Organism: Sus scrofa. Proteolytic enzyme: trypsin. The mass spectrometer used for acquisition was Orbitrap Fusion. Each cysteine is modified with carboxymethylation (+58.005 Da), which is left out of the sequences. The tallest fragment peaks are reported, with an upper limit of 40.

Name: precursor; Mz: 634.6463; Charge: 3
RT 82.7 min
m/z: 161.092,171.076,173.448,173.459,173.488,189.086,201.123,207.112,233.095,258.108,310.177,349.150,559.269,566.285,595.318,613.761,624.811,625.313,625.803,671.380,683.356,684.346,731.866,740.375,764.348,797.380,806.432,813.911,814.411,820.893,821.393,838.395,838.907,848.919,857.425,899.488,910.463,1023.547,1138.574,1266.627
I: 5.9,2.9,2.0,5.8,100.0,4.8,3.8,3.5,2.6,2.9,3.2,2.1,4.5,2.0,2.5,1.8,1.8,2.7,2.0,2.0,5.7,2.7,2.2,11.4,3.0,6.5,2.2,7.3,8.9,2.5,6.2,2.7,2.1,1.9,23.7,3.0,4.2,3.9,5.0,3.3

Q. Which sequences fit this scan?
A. STSFNVQDLLSDREYK
Posterior probability: 0.99

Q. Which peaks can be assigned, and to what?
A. 161.092 is a2+; 171.076 is b2-H2O+; 189.086 is b2+; 258.108 is b3-H2O+; 310.177 is y2+; 349.150 is int(SFN); 595.318 is y4+; 624.811 is y10-H2O++; 625.313 is y10-NH3++; 683.356 is y11++; 731.866 is y12-NH3++; 740.375 is y12++; 797.380 is y6+; 813.911 is y13++; 814.411 is y13++ 13C; 848.919 is y14-NH3++; 857.425 is y14++; 910.463 is y7+; 1023.547 is y8+; 1138.574 is y9+; 1266.627 is y10+

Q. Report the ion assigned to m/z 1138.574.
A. The peak at m/z 1138.574 is y9+: the last 9 residues (DLLSDREYK), charge 1+.

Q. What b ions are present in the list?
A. b2.

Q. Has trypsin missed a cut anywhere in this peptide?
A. The missed-cleavage count is 1, with no cut after R13.